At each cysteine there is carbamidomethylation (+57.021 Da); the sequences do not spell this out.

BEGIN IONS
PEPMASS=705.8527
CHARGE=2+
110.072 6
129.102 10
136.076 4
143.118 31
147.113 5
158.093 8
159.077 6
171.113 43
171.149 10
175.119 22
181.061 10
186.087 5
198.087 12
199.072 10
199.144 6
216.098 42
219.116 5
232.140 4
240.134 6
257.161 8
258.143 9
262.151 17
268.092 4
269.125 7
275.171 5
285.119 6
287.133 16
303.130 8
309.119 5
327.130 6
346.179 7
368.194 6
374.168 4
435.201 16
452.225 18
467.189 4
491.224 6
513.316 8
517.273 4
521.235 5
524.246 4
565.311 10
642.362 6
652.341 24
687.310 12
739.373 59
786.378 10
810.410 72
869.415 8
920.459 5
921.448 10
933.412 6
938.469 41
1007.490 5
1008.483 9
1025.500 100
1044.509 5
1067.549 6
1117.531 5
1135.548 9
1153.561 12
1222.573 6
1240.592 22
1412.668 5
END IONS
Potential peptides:
1. VASQSQASSLW(kyn)SR | probable
PTMs: oxidation to kynurenine on W11
Theoretical neutral mass: 1409.6899 Da
Bond coverage: 11 of 12
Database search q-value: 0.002
Source protein: Growth hormone-inducible transmembrane protein-like (LOC118272991, A0A2H1X165)
Position in protein: 46-58
Taxon: Spodoptera frugiperda
Precursor neutral mass: 1409.691 Da
What each peak is: 175.119 y1, 262.151 y2, 452.225 y3, 565.311 y4, 652.341 y5, 739.373 y6, 810.410 y7, 938.469 y8, 1025.500 y9, 1153.561 y10, 1240.592 y11, 171.113 b2, 258.143 b3, 158.093 y1-NH3, 435.201 y3-NH3, 920.459 y8-H2O, 921.448 y8-NH3, 1007.490 y9-H2O, 1008.483 y9-NH3, 1135.548 y10-H2O, 1222.573 y11-H2O, 240.134 b3-H2O, 368.194 b4-H2O, 143.118 a2, 159.077 internal-AS, 198.087 internal-SQ-H2O, 216.098 internal-SQ, 269.125 internal-ASQ-H2O, 285.119 internal-SQS-H2O, 287.133 internal-ASQ, 303.130 internal-SQS, 374.168 internal-ASQS

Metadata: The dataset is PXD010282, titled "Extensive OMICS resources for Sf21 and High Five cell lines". Species listed for the study: Spodoptera frugiperda and Trichoplusia ni. Conditions of this sample: strain: Sf21; material: cells; extract: tryptic peptides, high pH reversed-phase prefractionated; method: MaxQuant Andromeda peak list, HCD FTMS. The protein sample was treated with trypsin for digestion. These are deconvoluted peaks, so an ion of higher charge, the precursor included, can appear at its 1+ m/z.